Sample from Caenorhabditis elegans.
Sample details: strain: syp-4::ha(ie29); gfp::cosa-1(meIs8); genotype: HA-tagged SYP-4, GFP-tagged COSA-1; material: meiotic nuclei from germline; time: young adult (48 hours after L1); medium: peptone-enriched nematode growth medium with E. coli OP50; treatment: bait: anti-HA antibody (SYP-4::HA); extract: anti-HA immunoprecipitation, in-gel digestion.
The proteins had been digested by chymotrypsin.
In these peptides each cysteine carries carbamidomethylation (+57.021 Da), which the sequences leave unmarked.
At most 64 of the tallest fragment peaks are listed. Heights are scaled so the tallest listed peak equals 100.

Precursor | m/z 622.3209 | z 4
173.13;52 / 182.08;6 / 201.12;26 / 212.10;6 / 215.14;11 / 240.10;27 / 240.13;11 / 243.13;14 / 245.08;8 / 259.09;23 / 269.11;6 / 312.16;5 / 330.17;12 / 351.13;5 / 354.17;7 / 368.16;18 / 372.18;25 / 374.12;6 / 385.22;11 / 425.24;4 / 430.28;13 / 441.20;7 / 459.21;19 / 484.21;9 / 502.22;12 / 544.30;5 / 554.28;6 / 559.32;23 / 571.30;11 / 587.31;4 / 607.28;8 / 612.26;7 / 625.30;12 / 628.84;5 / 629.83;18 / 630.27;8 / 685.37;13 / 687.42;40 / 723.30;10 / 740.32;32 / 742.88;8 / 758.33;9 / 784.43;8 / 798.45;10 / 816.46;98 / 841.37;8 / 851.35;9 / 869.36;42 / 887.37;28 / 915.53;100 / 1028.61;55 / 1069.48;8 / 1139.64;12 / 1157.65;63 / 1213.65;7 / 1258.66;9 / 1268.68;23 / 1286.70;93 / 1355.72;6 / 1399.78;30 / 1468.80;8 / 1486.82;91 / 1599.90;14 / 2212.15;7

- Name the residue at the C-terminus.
  Leucine or isoleucine [L/I].

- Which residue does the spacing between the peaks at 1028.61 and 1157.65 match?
  Delta = 129.04; match: glutamate (E) (residue mass 129.04).

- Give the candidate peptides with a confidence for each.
  EQQKEDEISIEELVEKERAAL 0.99

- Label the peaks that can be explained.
  430.28 is y(4)+ | 559.32 is y(5)+ | 687.42 is y(6)+ | 816.46 is y(7)+ | 915.53 is y(8)+ | 1028.61 is y(9)+ | 1157.65 is y(10)+ | 1286.70 is y(11)+ | 1399.78 is y(12)+ | 1486.82 is y(13)+ | 1599.90 is y(14)+ | 758.33 is b(6)+ | 887.37 is b(7)+ | 798.45 is y(7)-H2O+ | 1139.64 is y(10)-H2O+ | 1268.68 is y(11)-H2O+ | 1468.80 is y(13)-H2O+ | 2212.15 is y(19)-NH3+ | 240.10 is b(2)-H2O+ | 368.16 is b(3)-H2O+ | 625.30 is b(5)-H2O+ | 740.32 is b(6)-H2O+ | 869.36 is b(7)-H2O+ | 1069.48 is b(9)-H2O+ | 173.13 is internal IS-CO | 201.12 is internal IS | 215.14 is internal EI-CO | 243.13 is internal EI | 245.08 is internal ED | 259.09 is internal EE | 312.16 is internal EIS-H2O | 330.17 is internal EIS | 354.17 is internal IEE-H2O | 372.18 is internal IEE | 374.12 is internal EDE | 385.22 is internal QQK | 459.21 is internal SIEE | 502.22 is internal KEDE

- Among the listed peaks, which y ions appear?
  y4, y5, y6, y7, y8, y9, y10, y11, y12, y13 and y14.

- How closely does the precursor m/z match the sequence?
  theoretical_mz=622.3210; error=-0.1 ppm.

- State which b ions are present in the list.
  b6 and b7.

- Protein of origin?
  Zinc finger CCCH domain-containing protein 15 homolog (F27D4.4, Q93618), residues 212 to 232.